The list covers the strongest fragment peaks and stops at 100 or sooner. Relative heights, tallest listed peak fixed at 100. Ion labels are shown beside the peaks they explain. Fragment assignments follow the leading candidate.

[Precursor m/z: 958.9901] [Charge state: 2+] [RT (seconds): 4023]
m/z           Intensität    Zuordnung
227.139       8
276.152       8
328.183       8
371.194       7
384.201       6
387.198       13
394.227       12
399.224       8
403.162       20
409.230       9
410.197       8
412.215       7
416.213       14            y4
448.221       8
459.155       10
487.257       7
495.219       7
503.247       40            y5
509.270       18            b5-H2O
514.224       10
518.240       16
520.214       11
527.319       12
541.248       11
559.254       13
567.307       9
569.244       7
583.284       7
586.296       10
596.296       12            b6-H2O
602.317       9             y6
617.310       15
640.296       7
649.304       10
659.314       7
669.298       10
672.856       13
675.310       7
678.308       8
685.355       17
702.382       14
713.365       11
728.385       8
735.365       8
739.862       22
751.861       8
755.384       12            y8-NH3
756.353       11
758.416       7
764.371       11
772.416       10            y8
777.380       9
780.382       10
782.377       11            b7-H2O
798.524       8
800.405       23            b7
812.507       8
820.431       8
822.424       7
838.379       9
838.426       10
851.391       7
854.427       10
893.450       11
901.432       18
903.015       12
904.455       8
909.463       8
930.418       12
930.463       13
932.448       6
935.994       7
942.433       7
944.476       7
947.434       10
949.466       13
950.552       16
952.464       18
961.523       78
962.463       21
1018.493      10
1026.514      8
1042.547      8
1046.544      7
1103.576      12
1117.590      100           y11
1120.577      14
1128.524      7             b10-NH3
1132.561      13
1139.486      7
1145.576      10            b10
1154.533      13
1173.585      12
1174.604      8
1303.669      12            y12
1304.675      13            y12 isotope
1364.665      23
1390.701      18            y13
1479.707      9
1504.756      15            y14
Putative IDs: {"ELGINSWPTFAVVSPN(+0.98)GK": "moderate"}
Observed mass: 1915.966 Da

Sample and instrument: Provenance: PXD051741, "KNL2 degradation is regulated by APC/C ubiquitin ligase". The sample originates from Arabidopsis thaliana. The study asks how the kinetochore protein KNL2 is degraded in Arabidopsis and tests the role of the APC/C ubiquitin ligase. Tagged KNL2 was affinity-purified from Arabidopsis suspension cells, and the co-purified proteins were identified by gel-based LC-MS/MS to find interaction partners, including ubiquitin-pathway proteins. The enzyme used for digestion was trypsin. The peptides were measured on maXis.